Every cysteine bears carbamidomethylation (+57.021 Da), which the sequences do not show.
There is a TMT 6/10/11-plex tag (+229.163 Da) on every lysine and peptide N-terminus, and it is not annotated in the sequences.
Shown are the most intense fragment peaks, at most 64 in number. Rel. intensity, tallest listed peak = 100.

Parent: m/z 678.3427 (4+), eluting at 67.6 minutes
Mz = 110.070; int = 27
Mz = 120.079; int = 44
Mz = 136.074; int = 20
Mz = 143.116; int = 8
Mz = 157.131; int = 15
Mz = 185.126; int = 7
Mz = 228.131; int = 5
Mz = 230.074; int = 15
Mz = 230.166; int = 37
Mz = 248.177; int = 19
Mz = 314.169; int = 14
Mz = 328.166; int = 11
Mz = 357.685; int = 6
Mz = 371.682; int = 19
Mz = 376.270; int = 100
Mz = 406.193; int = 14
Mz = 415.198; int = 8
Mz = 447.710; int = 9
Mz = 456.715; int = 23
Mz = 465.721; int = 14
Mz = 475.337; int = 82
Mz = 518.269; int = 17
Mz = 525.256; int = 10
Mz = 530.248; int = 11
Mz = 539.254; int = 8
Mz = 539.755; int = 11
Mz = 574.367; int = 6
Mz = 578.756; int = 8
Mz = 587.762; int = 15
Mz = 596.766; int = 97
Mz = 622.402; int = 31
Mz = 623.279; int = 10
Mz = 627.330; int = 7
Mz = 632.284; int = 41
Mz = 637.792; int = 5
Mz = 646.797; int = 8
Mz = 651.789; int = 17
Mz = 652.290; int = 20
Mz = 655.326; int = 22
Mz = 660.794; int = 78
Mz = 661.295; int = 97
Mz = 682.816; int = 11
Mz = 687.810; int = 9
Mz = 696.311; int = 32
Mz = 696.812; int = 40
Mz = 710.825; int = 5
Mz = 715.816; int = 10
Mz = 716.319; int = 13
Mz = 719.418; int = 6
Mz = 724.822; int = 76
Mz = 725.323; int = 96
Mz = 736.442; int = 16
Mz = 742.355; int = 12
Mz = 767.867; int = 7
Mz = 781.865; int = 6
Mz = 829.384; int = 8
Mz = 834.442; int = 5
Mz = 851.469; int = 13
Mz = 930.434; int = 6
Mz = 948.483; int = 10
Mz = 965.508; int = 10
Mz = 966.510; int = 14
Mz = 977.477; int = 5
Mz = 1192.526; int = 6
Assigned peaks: 376.270 y1 | 475.337 y2 | 622.402 y3 | 736.442 y4 | 851.469 y5 | 965.508 y6 | 518.269 b3 | 655.326 b4 | 328.166 b4 2+ | 742.355 b5 | 371.682 b5 2+ | 829.384 b6 | 415.198 b6 2+ | 930.434 b7 | 465.721 b7 2+ | 539.254 b8 2+ | 1192.526 b9 | 596.766 b9 2+ | 632.284 b10 2+ | 660.794 b11 2+ | 696.311 b12 2+ | 724.822 b13 2+ | 719.418 y4-NH3 | 834.442 y5-NH3 | 948.483 y6-NH3 | 725.323 b5-NH3 | 406.193 b6-H2O 2+ | 456.715 b7-H2O 2+ | 530.248 b8-H2O 2+ | 587.762 b9-H2O 2+ | 623.279 b10-H2O 2+ | 651.789 b11-H2O 2+ | 715.816 b13-H2O 2+ | 627.330 a4 | 157.131 IA-CO internal | 185.126 IA internal | 228.131 LN internal | 230.074 ND internal | 110.070 Imm-H | 120.079 Imm-F | 230.166 whole tag | 652.290 b11-H2O 2+ 13C | 661.295 b11 2+ 13C | 696.812 b12 2+ 13C | 716.319 b13-H2O 2+ 13C
Sequence: SNSHSSTFDAGAGIALNDNFVK
How sure: confident
Modifications: only the fixed ones
Precursor error: -12.8 ppm
Bonds covered: 17 of 21
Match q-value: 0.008

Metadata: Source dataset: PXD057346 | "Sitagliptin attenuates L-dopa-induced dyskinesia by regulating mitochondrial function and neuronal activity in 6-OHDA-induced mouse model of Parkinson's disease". Organism: Mus musculus. The sample: run type: fraction series; material: striatum; mixed conditions: vehicle + L-dopa and sitagliptin + L-dopa; fraction: fraction 11. The proteins had been digested by trypsin. Fragment spectra were generated by HCD and measured on Orbitrap Exploris 240.